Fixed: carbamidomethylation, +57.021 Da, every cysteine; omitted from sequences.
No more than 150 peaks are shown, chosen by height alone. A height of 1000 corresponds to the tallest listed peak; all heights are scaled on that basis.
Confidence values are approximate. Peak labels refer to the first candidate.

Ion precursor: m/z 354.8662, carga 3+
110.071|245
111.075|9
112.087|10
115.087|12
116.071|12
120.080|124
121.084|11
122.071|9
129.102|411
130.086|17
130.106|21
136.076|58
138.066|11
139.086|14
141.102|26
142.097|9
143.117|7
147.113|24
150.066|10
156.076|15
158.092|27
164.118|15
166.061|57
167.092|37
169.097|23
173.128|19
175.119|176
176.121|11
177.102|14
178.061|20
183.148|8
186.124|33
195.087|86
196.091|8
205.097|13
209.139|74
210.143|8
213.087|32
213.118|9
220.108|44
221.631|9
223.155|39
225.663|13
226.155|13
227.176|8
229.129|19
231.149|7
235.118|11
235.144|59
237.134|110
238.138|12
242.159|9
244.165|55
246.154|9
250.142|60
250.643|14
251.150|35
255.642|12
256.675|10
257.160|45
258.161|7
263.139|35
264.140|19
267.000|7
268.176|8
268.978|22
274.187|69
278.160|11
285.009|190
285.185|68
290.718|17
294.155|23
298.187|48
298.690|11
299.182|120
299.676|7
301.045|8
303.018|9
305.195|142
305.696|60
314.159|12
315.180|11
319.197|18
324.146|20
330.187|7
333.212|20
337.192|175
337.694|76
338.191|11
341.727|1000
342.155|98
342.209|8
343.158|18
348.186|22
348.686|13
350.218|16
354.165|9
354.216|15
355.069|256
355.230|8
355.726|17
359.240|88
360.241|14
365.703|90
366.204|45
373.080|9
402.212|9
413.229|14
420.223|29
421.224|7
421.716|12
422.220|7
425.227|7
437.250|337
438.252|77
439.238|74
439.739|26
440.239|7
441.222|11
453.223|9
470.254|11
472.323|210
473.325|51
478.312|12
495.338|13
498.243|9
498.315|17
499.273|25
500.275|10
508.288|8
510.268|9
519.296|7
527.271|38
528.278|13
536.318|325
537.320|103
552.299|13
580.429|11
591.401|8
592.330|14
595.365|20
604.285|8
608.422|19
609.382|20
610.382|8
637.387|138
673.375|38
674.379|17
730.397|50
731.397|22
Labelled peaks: y(1) at 175.119, y(2) at 274.187, y(3) at 437.250, y(4) at 536.318, y(5) at 673.375, y(5)²⁺ at 337.192, y(6) at 730.397, y(6)²⁺ at 365.703, y(7)²⁺ at 439.238, b(2) at 186.124, b(5) at 527.271, y(1)-NH3 at 158.092, y(2)-NH3 at 257.160, y(3)-NH3 at 420.223, y(4)-NH3 at 519.296, b(2)-NH3 at 169.097, b(3)-H2O at 315.180, a(3) at 305.195, a(5) at 499.273, int(GHV) at 294.155, int(FGH) at 342.155, int(FGHV) at 441.222, int(KFGH) at 470.254, immonium H at 110.071, immonium R-NH3 at 112.087, immonium F at 120.080, immonium Y at 136.076, immonium H 13C at 111.075, immonium F 13C at 121.084, y(1) 13C at 176.121, y(5)²⁺ 13C at 337.694, int(FGH) 13C at 343.158, y(6)²⁺ 13C at 366.204, y(3)-NH3 13C at 421.224, y(3) 13C at 438.252, y(7)²⁺ 13C at 439.739, y(7)²⁺ 13C2 at 440.239, a(5) 13C at 500.275, b(5) 13C at 528.278, y(4) 13C at 537.320, y(5) 13C at 674.379, y(6) 13C at 731.397
Suggested sequence: GKFGHVYVR
Match confidence: confident
Mods: none | Calculated monoisotopic mass: 1061.5770 Da | Precursor error: -0.3 ppm | Bond coverage: 7 of 8 | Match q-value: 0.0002 | Precursor neutral mass: 1061.577 Da | Order not shown by the fragments: G1-K2

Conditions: Proteolysis was carried out with trypsin. Fragment spectra were generated by HCD and measured on LTQ Orbitrap.